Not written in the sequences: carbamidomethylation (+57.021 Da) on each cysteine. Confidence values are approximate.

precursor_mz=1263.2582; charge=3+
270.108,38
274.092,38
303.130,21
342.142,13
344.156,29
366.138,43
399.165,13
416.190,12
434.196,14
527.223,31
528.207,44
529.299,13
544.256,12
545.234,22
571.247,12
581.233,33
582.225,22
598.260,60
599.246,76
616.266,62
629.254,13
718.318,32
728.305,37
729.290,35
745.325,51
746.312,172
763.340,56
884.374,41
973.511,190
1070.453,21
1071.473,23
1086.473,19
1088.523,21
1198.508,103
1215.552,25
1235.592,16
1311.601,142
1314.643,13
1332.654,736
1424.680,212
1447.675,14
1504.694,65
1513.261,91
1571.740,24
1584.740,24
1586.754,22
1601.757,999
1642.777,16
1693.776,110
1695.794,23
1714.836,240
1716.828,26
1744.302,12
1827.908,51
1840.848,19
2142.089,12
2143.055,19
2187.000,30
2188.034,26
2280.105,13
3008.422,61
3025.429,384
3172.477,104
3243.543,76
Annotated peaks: y5 = 529.30, y9 = 973.51, y10 +D = 1088.52, y11 +F = 1235.59, y12 +P = 1332.65, y13 +D = 1447.68, y14 +G = 1504.69, y15 +P = 1601.76, y16 +L = 1714.84, y17 +I = 1827.91, y19 +WQ = 2142.09, y26 = 3025.43, y27 +F = 3172.48, y27++ = 1586.75, y28 +A = 3243.54, b3 +SNT = 303.13, b6 +GGQ = 545.23, b7 +A = 616.27, b8 +F = 763.34, b19 = 2187.00, y12-H2O = 1314.64, y15-NH3 = 1584.74, y26-NH3 = 3008.42, b4-H2O = 342.14, b5-H2O = 399.17, b6-H2O = 527.22, b6-NH3 = 528.21, b7-H2O = 598.26, b7-NH3 = 599.25, b8-H2O = 745.33, b8-NH3 = 746.31, internal-PGD = 270.11, internal-TGGQ = 344.16, internal-PGDPFD = 629.25
Candidate sequences:
1) SNTGGQAFPQCVFDHWQILPGDPFDNSSRPSQVV | 90%
Mods: only the fixed ones
Calculated mass: 3786.7485 Da
Mass error: +1.1 ppm
Matched intensity: 75%
Bond coverage: 15 of 33
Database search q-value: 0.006
Taxon: Mus musculus

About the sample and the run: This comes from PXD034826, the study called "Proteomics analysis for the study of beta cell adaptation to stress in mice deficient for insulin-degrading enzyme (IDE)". The sample was sourced from Mus musculus. Conditions of this sample: strain: NOD; material: pancreatic islets. Proteolysis: trypsin. Acquisition was done on timsTOF. The peak lists were processed by MaxQuant, which moves fragments of known charge to their 1+ m/z.